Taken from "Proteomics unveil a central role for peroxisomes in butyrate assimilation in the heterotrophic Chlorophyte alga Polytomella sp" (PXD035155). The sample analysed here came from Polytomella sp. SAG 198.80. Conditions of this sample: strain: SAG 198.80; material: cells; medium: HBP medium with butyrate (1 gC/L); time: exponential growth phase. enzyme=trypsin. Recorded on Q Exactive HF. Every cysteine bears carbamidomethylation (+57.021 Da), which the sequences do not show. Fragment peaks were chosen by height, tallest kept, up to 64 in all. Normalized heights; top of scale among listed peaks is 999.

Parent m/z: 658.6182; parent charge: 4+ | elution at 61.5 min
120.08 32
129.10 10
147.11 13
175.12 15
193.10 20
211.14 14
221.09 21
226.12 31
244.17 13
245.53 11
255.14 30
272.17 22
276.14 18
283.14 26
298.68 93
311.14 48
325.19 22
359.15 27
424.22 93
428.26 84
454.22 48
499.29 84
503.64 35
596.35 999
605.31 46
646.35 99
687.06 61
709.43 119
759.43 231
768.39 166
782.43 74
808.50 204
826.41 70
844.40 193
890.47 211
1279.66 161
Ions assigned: 175.12 = y1; 272.17 = y2; 428.26 = y4; 499.29 = y5; 596.35 = y6; 298.68 = y6²⁺; 709.43 = y7; 808.50 = y8; 221.09 = b2; 844.40 = b8; 255.14 = y2-NH3; 826.41 = b8-H2O; 193.10 = a2; 211.14 = internal LP; 226.12 = internal PQ; 325.19 = internal PAGV; 359.15 = internal SGVD
Best candidate: GYLGPDQLPQALSGVDLVVIPAGVPR
P(correct): 0.90
Modifications: none
Chemical formula: C120H195N31O35
Share of listed intensity explained: 59%
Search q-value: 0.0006
Protein match: Malate dehydrogenase (PPAR00522_LOCUS4260, A0A6U0UL10)
Residues: 73-98
Observed mass: 2630.444 Da
Order not shown by the fragments: G1-Y2, L3-L8, P9-V18, G23-V24